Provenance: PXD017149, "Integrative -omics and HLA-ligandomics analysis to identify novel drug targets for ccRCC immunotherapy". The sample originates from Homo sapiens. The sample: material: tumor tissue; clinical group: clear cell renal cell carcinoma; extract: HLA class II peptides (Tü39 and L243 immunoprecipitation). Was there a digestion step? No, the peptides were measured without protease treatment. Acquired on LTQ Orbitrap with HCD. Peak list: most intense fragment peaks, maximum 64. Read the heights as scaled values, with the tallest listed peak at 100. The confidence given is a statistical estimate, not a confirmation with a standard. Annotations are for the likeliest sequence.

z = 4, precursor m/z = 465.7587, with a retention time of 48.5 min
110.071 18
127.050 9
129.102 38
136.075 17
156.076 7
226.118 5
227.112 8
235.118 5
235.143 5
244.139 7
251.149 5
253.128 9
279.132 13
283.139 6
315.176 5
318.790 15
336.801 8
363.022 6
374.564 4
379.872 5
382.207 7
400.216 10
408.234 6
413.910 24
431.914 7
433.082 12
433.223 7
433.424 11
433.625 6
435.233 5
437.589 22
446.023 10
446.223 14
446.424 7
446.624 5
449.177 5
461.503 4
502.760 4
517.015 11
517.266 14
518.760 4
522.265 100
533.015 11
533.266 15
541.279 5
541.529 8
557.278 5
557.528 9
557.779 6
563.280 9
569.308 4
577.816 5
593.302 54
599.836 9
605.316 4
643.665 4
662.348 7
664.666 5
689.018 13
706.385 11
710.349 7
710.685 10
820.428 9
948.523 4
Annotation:
* 279.132 = y2
* 435.233 = y3
* 522.265 = y4
* 593.302 = y5
* 706.385 = y6
* 820.428 = y7
* 948.523 = y8
* 599.836 = y10++
* 400.216 = b4
* 563.280 = b5
* 662.348 = b6
* 577.816 = b10++
* 283.139 = b3-H2O
* 382.207 = b4-H2O
* 569.308 = b10-NH3++
* 461.503 = p-NH3++++
* 244.139 = internal SR
* 251.149 = internal HL
* 315.176 = internal ASR
* 110.071 = H immonium
* 136.075 = Y immonium
Assignment: GDKVYVHLKNLASRPY [0.99]
Calculated mass: 1859.0054 Da
Precursor error: +0.2 ppm
From protein: Ceruloplasmin (CP, P00450)